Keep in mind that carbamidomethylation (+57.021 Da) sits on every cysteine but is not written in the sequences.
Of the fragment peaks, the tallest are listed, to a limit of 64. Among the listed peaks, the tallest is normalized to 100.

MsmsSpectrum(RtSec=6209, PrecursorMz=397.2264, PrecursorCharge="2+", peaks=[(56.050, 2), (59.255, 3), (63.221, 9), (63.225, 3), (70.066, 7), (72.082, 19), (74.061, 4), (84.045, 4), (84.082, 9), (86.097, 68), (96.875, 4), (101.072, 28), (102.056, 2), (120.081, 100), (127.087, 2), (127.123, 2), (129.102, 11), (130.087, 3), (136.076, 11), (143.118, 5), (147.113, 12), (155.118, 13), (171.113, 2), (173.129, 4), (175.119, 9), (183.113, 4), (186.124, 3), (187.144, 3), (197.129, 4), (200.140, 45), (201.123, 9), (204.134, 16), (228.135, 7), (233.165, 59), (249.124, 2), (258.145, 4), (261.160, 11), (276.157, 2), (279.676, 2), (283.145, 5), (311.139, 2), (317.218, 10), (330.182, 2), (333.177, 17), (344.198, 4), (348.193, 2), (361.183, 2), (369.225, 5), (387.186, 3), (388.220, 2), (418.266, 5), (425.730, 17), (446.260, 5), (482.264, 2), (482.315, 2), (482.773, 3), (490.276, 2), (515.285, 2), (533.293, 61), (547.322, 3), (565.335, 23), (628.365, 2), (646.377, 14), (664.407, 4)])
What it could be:
1) FLSIGEK - favoured, 75%
2) FISIGEK - outside chance, 20%
The sequence fits with Ile and with Leu.
Measured neutral mass: 792.438 Da
Matched peaks (first sequence): imm(E-H2O) at 84.045; imm(K-NH3) at 84.082; imm(L/I) at 86.097; imm(E) at 102.056; imm(F) at 120.081; y1-H2O at 129.102; y1-NH3 at 130.087; int. IG-CO at 143.118; y1 at 147.113; int. IG at 171.113; int. LS-CO at 173.129; int. LS-H2O at 183.113; int. LS at 201.123; a2 at 233.165; y2-H2O at 258.145; b2 at 261.160; y2 at 276.157; b3-H2O at 330.182; y3 at 333.177; b3 at 348.193; int. SIGE at 387.186; prec-H2O++ at 388.220; y4 at 446.260; y5-H2O at 515.285; y5 at 533.293; y6-H2O at 628.365; y6 at 646.377

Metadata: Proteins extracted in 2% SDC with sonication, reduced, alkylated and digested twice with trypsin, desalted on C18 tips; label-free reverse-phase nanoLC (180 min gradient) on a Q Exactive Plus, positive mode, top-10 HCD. Sample conditions: organism: Synechococcus; treatment: cyanophage infection. Protease used: trypsin. Fragment ions were generated by HCD.